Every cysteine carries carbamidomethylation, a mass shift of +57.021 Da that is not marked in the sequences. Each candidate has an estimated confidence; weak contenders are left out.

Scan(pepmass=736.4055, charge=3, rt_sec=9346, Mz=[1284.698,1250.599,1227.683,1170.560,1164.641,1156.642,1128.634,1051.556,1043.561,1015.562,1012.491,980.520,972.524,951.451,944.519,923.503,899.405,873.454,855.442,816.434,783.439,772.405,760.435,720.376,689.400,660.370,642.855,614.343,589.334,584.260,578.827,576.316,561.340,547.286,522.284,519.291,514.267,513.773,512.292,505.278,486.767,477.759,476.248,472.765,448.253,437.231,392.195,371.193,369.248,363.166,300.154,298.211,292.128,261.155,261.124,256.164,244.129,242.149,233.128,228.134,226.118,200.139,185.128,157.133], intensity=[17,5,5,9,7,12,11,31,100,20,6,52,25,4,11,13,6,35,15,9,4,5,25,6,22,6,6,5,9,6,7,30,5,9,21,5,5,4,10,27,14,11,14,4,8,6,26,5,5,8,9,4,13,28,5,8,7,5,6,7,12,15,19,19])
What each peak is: 1043.56 b9; 980.52 y9; 873.45 b7; 1051.56 y10; 576.32 y5; 261.16 y2; 505.28 y4; 392.20 y3; 760.44 y7; 972.52 b8; 689.40 y6; 522.28 b9^2; 1015.56 a9; 157.13 internal AI-28; 185.13 internal AI; 1284.70 b12; 855.44 b7-18; 200.14 a2; 486.77 b8^2; 923.50 y8; 292.13 internal AGY; 1156.64 b10; 477.76 b8-18^2; 512.29 b4; 256.16 internal AIA; 363.17 internal AGYA; 578.83 b10^2; 244.13 y2-17; 228.13 b2; 1164.64 y11; 437.23 b7^2; 233.13 internal PY-28; 642.86 b12^2; 261.12 internal PY; 369.25 internal ALAL; 772.41 b6; 1227.68 b11; 614.34 b11^2; 242.15 internal LQ; 513.77 b9-17^2; 298.21 internal LAL
Ranked matches:
1. NLQRPYTVAIAGYALALMNK [0.99]
Chemical formula: C100H163N27O27S
Calculated mass: 2206.1932 Da
Explained intensity: 81%
Bond coverage: 15 of 19
Termini: one end was not made by the enzyme
Residues the ladder does not order: N1-L2, Q3-R4, P5-Y6, N19-K20

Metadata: Proteins were subjected to digestion with trypsin. These spectra were measured on Q Exactive Plus.